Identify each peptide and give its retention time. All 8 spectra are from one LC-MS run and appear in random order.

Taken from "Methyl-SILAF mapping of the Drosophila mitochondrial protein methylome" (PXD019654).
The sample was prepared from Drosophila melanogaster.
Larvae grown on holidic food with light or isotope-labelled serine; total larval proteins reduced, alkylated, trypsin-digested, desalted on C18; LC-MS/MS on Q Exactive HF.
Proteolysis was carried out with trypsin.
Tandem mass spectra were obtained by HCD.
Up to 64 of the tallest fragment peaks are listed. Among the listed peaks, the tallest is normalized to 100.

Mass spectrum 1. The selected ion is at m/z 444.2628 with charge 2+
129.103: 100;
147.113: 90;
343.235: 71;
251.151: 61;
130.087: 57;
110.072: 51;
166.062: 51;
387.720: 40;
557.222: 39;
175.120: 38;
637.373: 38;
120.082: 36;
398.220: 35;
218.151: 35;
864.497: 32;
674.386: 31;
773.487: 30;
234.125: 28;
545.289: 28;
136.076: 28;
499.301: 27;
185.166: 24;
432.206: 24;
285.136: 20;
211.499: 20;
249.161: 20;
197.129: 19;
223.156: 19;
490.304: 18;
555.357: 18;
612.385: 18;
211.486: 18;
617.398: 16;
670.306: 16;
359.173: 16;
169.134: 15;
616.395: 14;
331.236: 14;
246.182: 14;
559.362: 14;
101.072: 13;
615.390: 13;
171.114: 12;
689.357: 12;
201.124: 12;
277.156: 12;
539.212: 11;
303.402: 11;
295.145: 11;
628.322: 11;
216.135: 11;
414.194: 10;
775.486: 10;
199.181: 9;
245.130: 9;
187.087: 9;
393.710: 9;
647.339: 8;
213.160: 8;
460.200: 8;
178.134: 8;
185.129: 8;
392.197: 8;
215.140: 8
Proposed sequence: IHFFPVK, firm, 99%
Matched peaks: imm(H) 110.072; imm(F) 120.082; y1-18 129.103; y1-17 130.087; y1 147.113; a2 223.156; y2 246.182; b2 251.151; y3 343.235; y6^2 387.720; int(FFP) 392.197; b3 398.220; int(HFF) 432.206; y4 490.304; b4 545.289; y5 637.373
Eluted at 90.8 min

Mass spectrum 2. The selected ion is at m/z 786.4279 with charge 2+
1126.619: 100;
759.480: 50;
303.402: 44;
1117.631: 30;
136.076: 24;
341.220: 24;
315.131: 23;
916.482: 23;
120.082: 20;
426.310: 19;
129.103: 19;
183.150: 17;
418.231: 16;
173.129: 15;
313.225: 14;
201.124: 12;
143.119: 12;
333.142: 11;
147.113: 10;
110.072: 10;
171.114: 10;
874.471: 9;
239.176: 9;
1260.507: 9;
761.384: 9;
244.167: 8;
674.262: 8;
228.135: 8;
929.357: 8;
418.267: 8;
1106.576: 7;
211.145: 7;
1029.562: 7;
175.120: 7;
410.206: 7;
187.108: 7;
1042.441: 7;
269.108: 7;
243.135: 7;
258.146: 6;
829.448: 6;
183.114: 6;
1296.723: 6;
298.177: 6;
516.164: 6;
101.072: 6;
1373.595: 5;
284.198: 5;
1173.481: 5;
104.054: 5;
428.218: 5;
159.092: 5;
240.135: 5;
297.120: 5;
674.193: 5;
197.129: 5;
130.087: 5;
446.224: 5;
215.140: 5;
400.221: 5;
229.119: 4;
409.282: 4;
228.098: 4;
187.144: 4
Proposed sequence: SSTGLPISTYFSALK, good, 90%
Matched peaks: imm(F) 120.082; y1-18 129.103; y1-17 130.087; imm(Y) 136.076; y1 147.113; int(PIS) 298.177; y3-18 313.225; b4-18 315.131; b4 333.142; a5 418.231; y4 418.267; b5-18 428.218; b5 446.224; y7 829.448; y8 916.482; y9 1029.562; y10 1126.619; y12 1296.723
Eluted at 134.0 min

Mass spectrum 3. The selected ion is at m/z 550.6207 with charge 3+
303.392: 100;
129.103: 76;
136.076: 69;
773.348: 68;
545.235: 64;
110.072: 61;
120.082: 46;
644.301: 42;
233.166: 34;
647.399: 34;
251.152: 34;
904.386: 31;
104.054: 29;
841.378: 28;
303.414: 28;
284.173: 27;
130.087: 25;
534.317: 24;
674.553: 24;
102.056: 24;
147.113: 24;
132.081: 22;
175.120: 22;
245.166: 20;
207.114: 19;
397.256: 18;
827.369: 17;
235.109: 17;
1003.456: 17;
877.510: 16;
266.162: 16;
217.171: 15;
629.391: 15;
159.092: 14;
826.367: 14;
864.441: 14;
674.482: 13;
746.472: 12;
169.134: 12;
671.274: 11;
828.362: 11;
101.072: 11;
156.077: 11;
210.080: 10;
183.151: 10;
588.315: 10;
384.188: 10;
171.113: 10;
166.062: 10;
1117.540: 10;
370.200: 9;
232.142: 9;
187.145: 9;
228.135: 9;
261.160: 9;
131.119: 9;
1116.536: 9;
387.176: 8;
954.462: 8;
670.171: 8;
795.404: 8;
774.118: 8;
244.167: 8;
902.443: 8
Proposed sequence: DRGTDVEMVLHLHK, firm, 99%
Matched peaks: imm(E) 102.056; imm(M) 104.054; imm(H) 110.072; y1-18 129.103; y1-17 130.087; y1 147.113; b3-18^2 156.077; y2-18 266.162; y2 284.173; b7^2 387.176; y3 397.256; y4 534.317; b5 545.235; b6 644.301; y5 647.399; y6 746.472; b7 773.348; y7 877.510; b8 904.386; b9 1003.456; b10 1116.536; b10 iso1 1117.540
Eluted at 91.4 min

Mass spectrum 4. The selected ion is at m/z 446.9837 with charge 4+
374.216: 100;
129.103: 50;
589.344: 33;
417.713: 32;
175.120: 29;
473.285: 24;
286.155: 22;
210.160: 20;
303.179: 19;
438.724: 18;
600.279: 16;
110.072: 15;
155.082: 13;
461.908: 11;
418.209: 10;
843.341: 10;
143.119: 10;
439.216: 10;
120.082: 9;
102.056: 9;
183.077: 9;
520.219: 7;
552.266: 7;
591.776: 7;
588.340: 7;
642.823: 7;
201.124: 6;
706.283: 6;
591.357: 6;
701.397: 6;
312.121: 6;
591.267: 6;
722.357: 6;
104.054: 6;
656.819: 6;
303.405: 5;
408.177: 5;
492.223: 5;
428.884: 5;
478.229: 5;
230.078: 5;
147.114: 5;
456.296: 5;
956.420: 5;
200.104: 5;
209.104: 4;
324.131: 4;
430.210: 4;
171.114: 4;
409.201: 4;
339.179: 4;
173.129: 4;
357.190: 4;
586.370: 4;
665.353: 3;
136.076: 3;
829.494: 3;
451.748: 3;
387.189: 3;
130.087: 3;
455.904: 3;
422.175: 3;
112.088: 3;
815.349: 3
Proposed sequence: (pyro)-QAEAHADHIKDIVAQR, firm, 99%
Matched peaks: imm(E) 102.056; imm(H) 110.072; imm(R-17) 112.088; int(VA-28) 143.119; a2 155.082; int(VA) 171.114; y1 175.120; b2 183.077; int(AQ) 200.104; int(AH) 209.104; y2-17 286.155; y2 303.179; b3 312.121; int(HAD) 324.131; y3-17 357.190; y3 374.216; b8^2 422.175; y4 473.285; a5 492.223; b5 520.219; y5 586.370; b11-18^2 591.267; b11^2 600.279; b12^2 656.819; y6 701.397; b7 706.283; a8 815.349; y7 829.494; b8 843.341; b9 956.420
Eluted at 75.0 min

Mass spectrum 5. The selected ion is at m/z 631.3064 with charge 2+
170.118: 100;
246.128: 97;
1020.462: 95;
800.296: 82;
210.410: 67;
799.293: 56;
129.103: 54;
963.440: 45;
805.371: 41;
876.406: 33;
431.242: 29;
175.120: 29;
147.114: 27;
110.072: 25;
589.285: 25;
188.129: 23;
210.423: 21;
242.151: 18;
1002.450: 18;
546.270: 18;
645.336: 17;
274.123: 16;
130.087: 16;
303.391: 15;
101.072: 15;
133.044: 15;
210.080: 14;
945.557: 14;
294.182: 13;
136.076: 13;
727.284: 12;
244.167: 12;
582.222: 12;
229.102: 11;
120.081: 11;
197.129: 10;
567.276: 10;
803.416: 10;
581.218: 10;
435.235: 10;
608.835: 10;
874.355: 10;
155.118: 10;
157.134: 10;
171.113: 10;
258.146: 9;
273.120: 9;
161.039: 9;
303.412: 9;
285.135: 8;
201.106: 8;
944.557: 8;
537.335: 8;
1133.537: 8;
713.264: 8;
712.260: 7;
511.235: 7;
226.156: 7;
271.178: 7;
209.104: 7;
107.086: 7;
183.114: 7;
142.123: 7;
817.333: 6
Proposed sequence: GALGSAC(cam)VDHFK, firm, 99%
Matched peaks: a2 101.072; imm(H) 110.072; imm(F) 120.081; y1-18 129.103; y1-17 130.087; imm(C(cam)) 133.044; y1 147.114; b3 242.151; int(LGS) 258.146; y2 294.182; y3 431.242; y4 546.270; y10^2 567.276; y5 645.336; y6 805.371; y7 876.406; y8 963.440; y9-18 1002.450; y9 1020.462; y10 1133.537
Eluted at 72.0 min

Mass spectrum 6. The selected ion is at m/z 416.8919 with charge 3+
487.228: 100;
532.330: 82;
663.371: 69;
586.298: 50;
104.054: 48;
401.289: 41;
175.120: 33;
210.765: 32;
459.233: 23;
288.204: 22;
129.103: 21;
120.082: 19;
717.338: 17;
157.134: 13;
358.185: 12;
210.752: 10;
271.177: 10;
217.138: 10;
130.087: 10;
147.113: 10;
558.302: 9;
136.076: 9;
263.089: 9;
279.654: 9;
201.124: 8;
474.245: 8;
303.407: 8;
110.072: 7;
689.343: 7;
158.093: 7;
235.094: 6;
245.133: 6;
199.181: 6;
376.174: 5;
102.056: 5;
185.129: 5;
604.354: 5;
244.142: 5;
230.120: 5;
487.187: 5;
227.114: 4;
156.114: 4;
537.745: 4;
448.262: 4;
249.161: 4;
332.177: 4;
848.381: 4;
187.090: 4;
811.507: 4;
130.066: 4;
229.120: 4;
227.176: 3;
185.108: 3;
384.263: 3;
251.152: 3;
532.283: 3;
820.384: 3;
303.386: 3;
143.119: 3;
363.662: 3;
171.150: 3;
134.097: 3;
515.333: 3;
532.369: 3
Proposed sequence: SRNEVMMILR, firm, 99%
Matched peaks: imm(E) 102.056; imm(M) 104.054; y1-17 158.093; y1 175.120; int(IL-28) 199.181; int(EV-28) 201.124; int(MI-28) 217.138; b2-17 227.114; int(IL) 227.176; int(EV) 229.120; int(MM-28) 235.094; b2 244.142; int(MI) 245.133; int(MM) 263.089; y2-17 271.177; y2 288.204; b3 358.185; int(MMI) 376.174; y3-17 384.263; y3 401.289; a4 459.233; b4 487.228; y4 532.330; a5 558.302; b5 586.298; y5 663.371; a6 689.343; b6 717.338; a7 820.384; b7 848.381
Eluted at 96.2 min

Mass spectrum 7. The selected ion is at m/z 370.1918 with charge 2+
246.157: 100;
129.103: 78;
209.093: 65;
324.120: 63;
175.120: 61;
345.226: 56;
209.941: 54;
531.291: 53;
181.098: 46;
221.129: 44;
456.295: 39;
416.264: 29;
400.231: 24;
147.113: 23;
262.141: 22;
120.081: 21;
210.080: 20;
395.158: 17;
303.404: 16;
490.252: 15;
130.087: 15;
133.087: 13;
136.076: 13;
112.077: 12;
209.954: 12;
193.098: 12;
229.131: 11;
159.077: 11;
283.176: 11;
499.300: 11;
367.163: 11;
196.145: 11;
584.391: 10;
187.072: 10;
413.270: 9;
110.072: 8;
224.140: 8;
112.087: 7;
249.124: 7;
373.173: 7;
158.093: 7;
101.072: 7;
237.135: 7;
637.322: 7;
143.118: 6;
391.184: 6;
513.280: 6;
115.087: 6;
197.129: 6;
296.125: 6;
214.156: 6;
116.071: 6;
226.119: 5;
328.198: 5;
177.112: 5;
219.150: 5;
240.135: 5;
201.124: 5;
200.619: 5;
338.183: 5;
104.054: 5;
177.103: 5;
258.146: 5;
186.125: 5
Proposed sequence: (pyro)-QPDAVAR, firm, 98%
Matched peaks: imm(Q) 101.072; imm(R-17) 112.087; y1-17 158.093; int(DA-28) 159.077; y1 175.120; a2 181.098; int(DA) 187.072; b2 209.093; y2-17 229.131; y2 246.157; a3 296.125; b3 324.120; y3-17 328.198; y3 345.226; a4 367.163; b4 395.158; y4 416.264; y5-18 513.280; y5 531.291
Eluted at 51.3 min

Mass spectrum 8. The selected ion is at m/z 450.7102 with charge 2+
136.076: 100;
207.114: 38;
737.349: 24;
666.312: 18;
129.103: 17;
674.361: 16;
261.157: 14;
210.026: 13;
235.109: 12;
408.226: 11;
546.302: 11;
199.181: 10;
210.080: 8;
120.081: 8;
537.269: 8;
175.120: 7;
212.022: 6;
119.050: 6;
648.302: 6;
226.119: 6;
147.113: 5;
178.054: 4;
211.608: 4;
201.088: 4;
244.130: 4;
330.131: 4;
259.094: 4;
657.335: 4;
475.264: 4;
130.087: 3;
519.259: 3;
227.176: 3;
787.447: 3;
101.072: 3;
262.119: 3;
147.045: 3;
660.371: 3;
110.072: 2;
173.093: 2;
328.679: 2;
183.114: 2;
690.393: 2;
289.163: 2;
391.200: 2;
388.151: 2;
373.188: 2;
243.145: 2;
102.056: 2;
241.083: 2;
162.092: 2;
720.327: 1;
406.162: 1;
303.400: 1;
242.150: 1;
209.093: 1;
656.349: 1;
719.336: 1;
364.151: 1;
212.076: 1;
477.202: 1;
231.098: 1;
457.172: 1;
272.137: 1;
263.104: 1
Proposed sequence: YAEEFNK, firm, 99%
Matched peaks: imm(E) 102.056; imm(F) 120.081; y1-18 129.103; y1-17 130.087; imm(Y) 136.076; y1 147.113; int(AE-28) 173.093; int(AE) 201.088; a2 207.114; int(EE-28) 231.098; b2 235.109; int(EE-18) 241.083; y2-18 243.145; y2-17 244.130; int(EE) 259.094; y2 261.157; int(FN) 262.119; int(AEE) 330.131; b3 364.151; int(EEF-18) 388.151; y3-17 391.200; int(EEF) 406.162; y3 408.226; int(AEEF) 477.202; y4-18 519.259; y4 537.269; y5-18 648.302; y5 666.312; y6-18 719.336; y6-17 720.327; y6 737.349
Eluted at 55.1 min